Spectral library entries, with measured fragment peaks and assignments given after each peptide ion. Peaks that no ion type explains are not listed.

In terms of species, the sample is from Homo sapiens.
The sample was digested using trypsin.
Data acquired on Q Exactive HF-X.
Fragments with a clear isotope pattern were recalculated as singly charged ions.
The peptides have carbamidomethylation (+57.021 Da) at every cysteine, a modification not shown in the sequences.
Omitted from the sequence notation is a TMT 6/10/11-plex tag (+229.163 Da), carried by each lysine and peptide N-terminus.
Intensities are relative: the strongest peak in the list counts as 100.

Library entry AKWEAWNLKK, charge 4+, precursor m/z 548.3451
(230.17,100.0%) intact tag;(376.28,82.0%) y1;(973.59,24.4%) b4;(1044.63,17.0%) b5;(102.06,13.5%) immonium E;(1217.78,10.0%) y6;(159.09,9.3%) immonium W;(1344.75,8.4%) b7;
(945.59,7.9%) y9^2;(816.55,7.7%) a3;(960.66,6.8%) y4;(301.21,6.6%) b1;(1016.63,6.6%) a5;(630.47,5.5%) a2;(658.47,5.3%) b2;(733.54,5.2%) y2;
(1202.71,5.2%) a6;(1230.71,5.1%) b6
Estimated confidence: near certain

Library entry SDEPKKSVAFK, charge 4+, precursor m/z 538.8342
(2152.33,100.0%) prec;(230.17,33.3%) intact tag;(376.28,14.2%) y1;(432.23,12.6%) b2;(1592.05,10.9%) y8;(1721.10,8.3%) y9;(594.38,8.2%) y3;(561.27,6.7%) b3;
(523.35,5.0%) y2;(1530.95,4.5%) a8;(780.48,4.5%) y5;(1629.99,2.9%) b9;(533.28,2.5%) a3;(317.20,2.4%) b1;(1558.95,2.1%) b8;(693.45,1.7%) y4;
(1015.59,1.6%) b5;(102.06,1.6%) immonium E
Estimated confidence: near certain

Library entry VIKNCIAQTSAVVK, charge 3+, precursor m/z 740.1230
(230.17,100.0%) intact tag;(376.28,32.0%) y1;(475.35,18.1%) y2;(1032.63,15.9%) y8;(329.24,13.9%) b1;(732.48,9.7%) y5;(574.41,9.0%) y3;(301.24,8.0%) a1;
(645.45,7.0%) y4;(442.32,4.9%) b2;(833.53,3.4%) y6
Estimated confidence: near certain

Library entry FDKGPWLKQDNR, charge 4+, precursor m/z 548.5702
(230.17,100.0%) intact tag;(289.16,79.9%) y2;(2191.26,62.8%) prec;(1903.11,46.5%) b10;(175.12,33.4%) y1;(272.14,19.3%) y2-NH3;(906.55,18.6%) b4;(492.27,17.6%) b2;
(1161.69,14.7%) a6;(1189.68,12.5%) b6;(1700.00,10.7%) y10;(1660.02,8.0%) b8;(120.08,7.2%) immonium F;(112.09,7.0%) immonium R-NH3;(1302.77,6.5%) b7;(158.09,6.4%) y1-NH3;
(101.07,5.7%) immonium Q;(1788.08,5.1%) b9;(849.53,4.6%) b3;(1002.59,4.4%) y6
Estimated confidence: near certain